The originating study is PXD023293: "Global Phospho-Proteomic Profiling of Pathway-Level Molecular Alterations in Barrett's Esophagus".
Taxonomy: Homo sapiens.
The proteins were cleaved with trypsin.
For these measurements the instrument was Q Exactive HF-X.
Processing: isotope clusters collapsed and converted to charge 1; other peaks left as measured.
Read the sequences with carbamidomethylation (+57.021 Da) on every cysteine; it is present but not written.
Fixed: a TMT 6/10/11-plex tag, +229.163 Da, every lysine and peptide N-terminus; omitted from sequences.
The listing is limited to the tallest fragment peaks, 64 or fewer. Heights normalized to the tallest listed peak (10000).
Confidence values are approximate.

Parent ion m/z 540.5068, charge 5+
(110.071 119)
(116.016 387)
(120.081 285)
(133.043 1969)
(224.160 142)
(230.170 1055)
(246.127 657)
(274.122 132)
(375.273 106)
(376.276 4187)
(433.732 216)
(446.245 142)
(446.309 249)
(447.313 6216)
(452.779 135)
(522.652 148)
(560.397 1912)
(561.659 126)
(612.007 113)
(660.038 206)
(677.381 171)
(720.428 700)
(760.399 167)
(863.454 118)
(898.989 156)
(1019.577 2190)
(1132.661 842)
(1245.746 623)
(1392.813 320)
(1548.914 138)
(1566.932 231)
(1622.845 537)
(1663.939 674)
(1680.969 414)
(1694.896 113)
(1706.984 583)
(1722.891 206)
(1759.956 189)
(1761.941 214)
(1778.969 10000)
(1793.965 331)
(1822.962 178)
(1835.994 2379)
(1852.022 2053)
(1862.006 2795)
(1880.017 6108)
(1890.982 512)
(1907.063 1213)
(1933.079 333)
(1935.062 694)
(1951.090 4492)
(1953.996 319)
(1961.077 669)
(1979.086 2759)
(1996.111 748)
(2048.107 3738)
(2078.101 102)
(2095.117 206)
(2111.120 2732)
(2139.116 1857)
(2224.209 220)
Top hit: SETKDLLFRDDTVCLAK, 99%
Elemental formula: C110[13C]12H203N26[15N]3O36S | Error: -0.1 ppm | Protein: Serotransferrin (TF, P02787) | Position in protein: 643-659 | Organism: Homo sapiens | Observed mass: 2697.498 Da | Stretches of unproven order: S1-E2, T3-K4
What each peak is: 120.081 imm F, 133.043 imm C(cam), 224.160 y2²⁺, 230.170 intact tag, 246.127 internal CL-CO, 274.122 internal CL, 376.276 y1, 446.245 b2, 447.313 y2, 452.779 b4²⁺, 560.397 y3, 720.428 y4, 1019.577 b5, 1132.661 b6, 1245.746 b7, 1392.813 b8, 1548.914 b9, 1663.939 b10, 1761.941 b11-NH3, 1778.969 b11, 1852.022 a12, 1862.006 b12-H2O, 1880.017 b12, 1951.090 a13, 1961.077 b13-H2O, 1979.086 b13, 2111.120 a14, 2139.116 b14